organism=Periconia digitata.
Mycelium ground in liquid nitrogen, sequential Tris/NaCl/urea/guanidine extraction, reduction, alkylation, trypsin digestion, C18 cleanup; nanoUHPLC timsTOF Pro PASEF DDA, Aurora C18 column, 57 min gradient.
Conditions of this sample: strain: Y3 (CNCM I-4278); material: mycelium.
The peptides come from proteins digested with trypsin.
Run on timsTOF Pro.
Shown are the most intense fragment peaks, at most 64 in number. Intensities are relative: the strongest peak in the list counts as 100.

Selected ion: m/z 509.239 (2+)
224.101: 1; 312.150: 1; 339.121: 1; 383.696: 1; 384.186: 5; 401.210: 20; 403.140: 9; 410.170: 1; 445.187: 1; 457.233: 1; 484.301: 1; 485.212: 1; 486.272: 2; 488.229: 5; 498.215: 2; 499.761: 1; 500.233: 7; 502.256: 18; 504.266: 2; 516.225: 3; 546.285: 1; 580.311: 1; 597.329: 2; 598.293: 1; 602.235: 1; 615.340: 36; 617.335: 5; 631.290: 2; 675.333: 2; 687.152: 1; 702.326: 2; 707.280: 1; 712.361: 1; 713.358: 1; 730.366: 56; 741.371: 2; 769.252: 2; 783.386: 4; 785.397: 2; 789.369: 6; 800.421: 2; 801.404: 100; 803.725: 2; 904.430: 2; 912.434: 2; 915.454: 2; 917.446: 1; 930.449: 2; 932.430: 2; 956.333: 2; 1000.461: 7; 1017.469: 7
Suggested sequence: SEADLTPER (near certain, 99%)
PTMs: none | Molecular formula: C41H68N12O18 | Theoretical neutral mass: 1016.4775 Da | Intensity explained: 81% | Backbone bonds with an ion: 6 of 8 | Protein match: Actin binding protein (PDIGIT_LOCUS5228, A0A9W4XHU7) | Protein's organism: Periconia digitata | Observed mass: 1016.463 Da | Residues the ladder does not order: P7-R9
Annotated peaks: y3-NH3+ (384.186); y3+ (401.210); b4+ (403.140); a5+ (488.229); b5-H2O+ (498.215); parent-H2O++ (500.233); y4+ (502.256); b5+ (516.225); y5-H2O+ (597.329); y5+ (615.340); y6-H2O+ (712.361); y6+ (730.366); y7-H2O+ (783.386); y7+ (801.404); y8-H2O+ (912.434); y8+ (930.449); parent+ (1017.469)